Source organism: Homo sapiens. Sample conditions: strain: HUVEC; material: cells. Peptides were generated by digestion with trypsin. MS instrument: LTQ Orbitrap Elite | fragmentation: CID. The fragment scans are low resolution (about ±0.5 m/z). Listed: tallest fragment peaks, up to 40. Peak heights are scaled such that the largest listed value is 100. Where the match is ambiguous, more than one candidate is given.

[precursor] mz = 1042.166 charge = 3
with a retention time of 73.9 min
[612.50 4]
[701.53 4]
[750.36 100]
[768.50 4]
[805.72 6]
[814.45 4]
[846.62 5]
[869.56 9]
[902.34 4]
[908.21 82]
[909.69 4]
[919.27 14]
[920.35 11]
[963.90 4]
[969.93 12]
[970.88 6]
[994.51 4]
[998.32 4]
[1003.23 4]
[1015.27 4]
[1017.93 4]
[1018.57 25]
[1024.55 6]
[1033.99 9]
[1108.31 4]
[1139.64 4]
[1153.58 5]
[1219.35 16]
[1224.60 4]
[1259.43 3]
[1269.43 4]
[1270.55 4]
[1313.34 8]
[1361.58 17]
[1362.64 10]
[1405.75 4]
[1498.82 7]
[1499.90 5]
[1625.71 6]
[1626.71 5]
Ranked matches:
1. ESWPGMGSGEAPTPLQPPEEVTPHPATPAR isolated at M+1	favoured
2. ESWPGMGSGEAPTPLQ[Deamidated]PPEEVTPHPATPAR	outside chance
The extra dalton could be deamidation or an isotope peak.
Protein's organism: Homo sapiens
Marked peaks, assuming the first: 612.50: y6+, 701.53: y13++, 750.36: y14++, 846.62: y8+, 869.56: y26-H2O+++, 908.21: y27+++, 919.27: y17++, 969.93: y18++ or y28+++, 1017.93: y19++, 1139.64: b22++, 1361.58: y27++, 1498.82: y14+, 1499.90: y14+ M+1, 1625.71: b16+, 1626.71: b16+ M+1